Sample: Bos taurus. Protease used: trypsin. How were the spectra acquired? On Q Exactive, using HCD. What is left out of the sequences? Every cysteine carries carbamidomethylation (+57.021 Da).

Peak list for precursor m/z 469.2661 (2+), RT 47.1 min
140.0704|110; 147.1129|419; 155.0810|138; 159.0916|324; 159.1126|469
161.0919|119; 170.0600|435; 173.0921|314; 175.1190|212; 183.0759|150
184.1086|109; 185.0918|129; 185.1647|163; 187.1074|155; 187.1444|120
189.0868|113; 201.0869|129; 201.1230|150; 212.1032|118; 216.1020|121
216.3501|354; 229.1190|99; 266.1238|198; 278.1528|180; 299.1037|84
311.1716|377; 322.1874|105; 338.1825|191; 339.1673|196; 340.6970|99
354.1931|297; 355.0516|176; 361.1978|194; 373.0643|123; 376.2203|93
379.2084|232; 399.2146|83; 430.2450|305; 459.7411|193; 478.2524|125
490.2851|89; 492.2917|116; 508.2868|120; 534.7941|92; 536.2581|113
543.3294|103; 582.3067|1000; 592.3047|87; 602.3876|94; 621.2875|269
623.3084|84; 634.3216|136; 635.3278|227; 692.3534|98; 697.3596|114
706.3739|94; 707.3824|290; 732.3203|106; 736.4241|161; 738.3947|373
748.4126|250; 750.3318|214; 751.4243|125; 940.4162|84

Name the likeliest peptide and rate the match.
1. SVAHLPWK	99%

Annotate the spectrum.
[(147.1129, "y1"), (159.0916, "immonium W"), (159.1126, "a2"), (187.1074, "b2"), (340.6970, "y5(2+)"), (376.2203, "y6(2+)"), (430.2450, "y3"), (508.2868, "b5"), (543.3294, "y4"), (751.4243, "y6")]

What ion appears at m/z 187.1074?
The ion observed at m/z 187.1074 is b2. It represents the first 2 residues (SV), charge 1+.